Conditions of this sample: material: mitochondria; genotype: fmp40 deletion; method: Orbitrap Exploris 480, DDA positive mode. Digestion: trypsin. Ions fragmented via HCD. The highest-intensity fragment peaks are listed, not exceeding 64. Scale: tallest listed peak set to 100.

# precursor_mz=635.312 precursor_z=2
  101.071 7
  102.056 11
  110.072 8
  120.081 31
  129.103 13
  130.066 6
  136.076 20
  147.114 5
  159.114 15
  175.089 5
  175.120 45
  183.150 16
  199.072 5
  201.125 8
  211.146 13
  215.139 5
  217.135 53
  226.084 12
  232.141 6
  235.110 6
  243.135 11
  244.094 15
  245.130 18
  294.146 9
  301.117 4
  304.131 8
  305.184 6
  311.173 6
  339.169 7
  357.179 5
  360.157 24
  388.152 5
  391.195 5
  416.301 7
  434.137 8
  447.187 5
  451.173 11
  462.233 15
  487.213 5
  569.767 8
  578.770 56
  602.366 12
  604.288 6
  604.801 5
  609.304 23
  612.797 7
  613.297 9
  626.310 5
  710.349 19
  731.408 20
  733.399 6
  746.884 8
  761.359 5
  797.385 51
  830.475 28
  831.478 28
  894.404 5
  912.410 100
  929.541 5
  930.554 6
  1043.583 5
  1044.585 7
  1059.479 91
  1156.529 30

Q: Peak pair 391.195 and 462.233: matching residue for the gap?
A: The residue matching the gap of 71.038 is alanine (A), residue mass 71.037.

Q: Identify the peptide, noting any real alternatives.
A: IPFDSTFATDR [very strong, 99%]

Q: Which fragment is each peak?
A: y8 at 912.410, y9 at 1059.479, y10^2 at 578.770, int(PF-CO) at 217.135, y7 at 797.385, y1 at 175.120, immonium F at 120.081, y10 at 1156.529, int(PFD) at 360.157, y5 at 609.304, y6 at 710.349, int(PF) at 245.130, a2 at 183.150, y4 at 462.233, b2 at 211.146, y10-H2O^2 at 569.767, int(PFDS) at 447.187, y3 at 391.195, prec-H2O^2 at 626.310, y8-H2O at 894.404
Probable second peptide in the scan: ENLEVSGENVVEADLKR, charge 3, m/z 634.33; its peaks: b2 at 244.094, b3 at 357.179, y3 at 416.301, y5 at 602.366, y6 at 731.408, y7 at 830.475, y8 at 929.541, y9 at 1043.583